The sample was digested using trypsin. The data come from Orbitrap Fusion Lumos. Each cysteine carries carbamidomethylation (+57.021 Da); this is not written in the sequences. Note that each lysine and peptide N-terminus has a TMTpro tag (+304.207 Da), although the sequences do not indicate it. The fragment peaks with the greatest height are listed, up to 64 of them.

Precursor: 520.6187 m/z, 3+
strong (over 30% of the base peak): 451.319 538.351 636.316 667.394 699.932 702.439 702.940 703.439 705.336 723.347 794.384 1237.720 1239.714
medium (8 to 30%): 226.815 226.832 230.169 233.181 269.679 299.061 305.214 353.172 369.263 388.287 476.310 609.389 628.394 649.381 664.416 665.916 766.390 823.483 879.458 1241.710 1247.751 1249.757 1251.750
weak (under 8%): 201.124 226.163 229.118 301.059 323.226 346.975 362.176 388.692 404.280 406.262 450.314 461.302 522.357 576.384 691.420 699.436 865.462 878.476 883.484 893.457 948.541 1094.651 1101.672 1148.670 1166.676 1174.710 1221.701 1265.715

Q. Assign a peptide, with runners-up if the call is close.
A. TDDSAVESK (confidence 99%)

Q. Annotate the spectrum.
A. 226.163: y1 2+, 269.679: y2 2+, 305.214: whole tag, 406.262: b1, 451.319: y1, 538.351: y2, 636.316: b3, 649.381: y3-H2O, 667.394: y3, 705.336: b4-H2O, 723.347: b4, 766.390: a5, 794.384: b5, 865.462: a6, 893.457: b6

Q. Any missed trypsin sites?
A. No, none.

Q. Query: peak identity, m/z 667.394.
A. The annotation at m/z 667.394 is y3, which stands for the last 3 residues (ESK), charge 1+.

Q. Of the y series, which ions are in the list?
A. y1, y2 and y3.